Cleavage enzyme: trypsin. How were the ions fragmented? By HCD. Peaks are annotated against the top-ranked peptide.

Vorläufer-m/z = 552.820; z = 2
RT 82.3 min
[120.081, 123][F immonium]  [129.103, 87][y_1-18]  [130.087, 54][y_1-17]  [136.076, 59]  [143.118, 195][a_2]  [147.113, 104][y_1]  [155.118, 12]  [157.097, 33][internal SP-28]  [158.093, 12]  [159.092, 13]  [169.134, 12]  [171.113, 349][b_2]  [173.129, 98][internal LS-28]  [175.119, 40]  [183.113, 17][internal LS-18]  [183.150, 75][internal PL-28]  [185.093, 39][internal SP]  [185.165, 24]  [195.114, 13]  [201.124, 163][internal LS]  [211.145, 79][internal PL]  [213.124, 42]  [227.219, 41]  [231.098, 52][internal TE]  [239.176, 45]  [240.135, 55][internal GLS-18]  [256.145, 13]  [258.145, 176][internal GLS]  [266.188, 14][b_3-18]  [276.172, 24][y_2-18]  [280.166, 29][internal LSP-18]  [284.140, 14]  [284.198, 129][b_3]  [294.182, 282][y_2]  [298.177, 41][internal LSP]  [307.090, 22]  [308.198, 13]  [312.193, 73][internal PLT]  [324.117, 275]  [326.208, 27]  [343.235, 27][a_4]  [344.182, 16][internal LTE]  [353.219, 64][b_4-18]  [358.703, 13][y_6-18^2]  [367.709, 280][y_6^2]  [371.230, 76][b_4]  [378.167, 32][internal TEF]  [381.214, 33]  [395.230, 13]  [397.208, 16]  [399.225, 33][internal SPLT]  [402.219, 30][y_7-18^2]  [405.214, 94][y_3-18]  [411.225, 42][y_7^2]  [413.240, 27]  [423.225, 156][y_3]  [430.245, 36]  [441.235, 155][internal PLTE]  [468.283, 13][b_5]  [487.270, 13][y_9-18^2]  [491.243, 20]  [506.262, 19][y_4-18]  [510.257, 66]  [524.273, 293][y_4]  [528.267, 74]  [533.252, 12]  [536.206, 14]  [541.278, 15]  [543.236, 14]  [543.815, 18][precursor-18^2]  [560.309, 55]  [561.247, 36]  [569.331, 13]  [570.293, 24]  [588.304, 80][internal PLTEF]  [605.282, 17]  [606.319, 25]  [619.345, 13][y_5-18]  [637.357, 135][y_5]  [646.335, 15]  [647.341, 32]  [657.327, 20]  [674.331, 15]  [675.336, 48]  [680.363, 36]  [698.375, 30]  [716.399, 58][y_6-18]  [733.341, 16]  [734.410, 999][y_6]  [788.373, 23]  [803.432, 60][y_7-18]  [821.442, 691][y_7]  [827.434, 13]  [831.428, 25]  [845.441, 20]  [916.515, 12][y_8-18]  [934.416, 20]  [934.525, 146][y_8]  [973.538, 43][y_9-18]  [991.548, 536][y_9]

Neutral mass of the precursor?
1103.625 Da = 2 × (m/z − 1.00728).

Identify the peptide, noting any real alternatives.
LGLSPLTEFK, high, 99%

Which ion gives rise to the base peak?
The peak at m/z 734.410 is y_6: the last 6 residues (PLTEFK), charge 1+.

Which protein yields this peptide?
Tpd52 like 2b isoform X1 (tpd52l2b, A0A8M9PWB5), residues 83 to 92.